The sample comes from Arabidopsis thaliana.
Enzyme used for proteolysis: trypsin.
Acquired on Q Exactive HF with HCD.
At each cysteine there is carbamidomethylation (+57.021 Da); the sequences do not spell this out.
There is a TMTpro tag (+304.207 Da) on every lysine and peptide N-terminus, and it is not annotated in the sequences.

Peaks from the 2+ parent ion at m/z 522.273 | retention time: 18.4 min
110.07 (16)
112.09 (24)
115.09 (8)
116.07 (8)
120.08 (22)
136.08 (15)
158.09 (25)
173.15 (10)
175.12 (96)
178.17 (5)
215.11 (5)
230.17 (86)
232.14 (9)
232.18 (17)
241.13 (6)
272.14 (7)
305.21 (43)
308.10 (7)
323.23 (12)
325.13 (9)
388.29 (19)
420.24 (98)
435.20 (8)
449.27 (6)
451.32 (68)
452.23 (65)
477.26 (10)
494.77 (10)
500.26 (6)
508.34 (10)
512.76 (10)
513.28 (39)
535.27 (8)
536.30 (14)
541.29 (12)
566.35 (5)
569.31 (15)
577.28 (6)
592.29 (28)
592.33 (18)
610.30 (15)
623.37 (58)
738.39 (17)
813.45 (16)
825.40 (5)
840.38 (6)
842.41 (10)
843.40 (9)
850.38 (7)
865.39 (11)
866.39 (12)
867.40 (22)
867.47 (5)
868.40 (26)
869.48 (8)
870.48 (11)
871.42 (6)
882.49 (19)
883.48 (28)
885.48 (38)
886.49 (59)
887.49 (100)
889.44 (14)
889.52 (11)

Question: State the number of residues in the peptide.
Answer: Length: 7 residues.

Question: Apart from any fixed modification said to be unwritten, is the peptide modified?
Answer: No.

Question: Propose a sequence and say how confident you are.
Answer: TADYGGR (confidence 90%)

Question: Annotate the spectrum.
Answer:
- 112.09: immonium R-NH3
- 136.08: immonium Y
- 158.09: y1-NH3
- 175.12: y1
- 215.11: y2-NH3
- 232.14: y2
- 272.14: y3-NH3
- 305.21: cleaved tag
- 435.20: y4-NH3
- 452.23: y4
- 592.33: b3